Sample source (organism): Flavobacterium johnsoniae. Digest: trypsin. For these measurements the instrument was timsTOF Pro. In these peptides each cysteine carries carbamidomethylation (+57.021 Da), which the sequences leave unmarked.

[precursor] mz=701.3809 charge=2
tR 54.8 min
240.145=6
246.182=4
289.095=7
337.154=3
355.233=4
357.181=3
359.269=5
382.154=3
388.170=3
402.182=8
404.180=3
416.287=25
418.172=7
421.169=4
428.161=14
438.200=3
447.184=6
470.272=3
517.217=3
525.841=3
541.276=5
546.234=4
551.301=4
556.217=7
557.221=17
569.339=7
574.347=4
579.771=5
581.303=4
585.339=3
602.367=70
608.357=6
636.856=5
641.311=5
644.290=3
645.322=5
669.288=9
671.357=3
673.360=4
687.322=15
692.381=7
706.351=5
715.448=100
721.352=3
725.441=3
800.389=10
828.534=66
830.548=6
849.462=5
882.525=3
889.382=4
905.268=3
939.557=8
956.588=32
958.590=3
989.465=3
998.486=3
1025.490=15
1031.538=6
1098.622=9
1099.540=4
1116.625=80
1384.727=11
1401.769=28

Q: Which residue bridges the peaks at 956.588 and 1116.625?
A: Gap: 160.037 | Match: cysteine (C) with carbamidomethylation | Residue mass: 160.031

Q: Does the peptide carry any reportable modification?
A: No, none.

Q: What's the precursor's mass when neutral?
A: A neutral mass of 1400.747 Da follows from (m/z − 1.00728) × 2.

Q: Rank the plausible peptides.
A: EGVCQIIWGLVK - high, 99%

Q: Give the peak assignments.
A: 246.182 y(2), 289.095 int(CQ), 355.233 int(QII), 359.269 y(3), 402.182 int(CQI), 416.287 y(4), 428.161 b(4)-H2O, 556.217 b(5)-H2O, 585.339 y(5)-NH3, 602.367 y(5), 608.357 y(10) 2+, 636.856 y(11) 2+, 687.322 b(6), 692.381 precursor-H2O 2+, 715.448 y(6), 800.389 b(7), 828.534 y(7), 939.557 y(8)-NH3, 956.588 y(8), 1025.490 b(9)-H2O, 1116.625 y(9)

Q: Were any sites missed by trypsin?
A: There are none.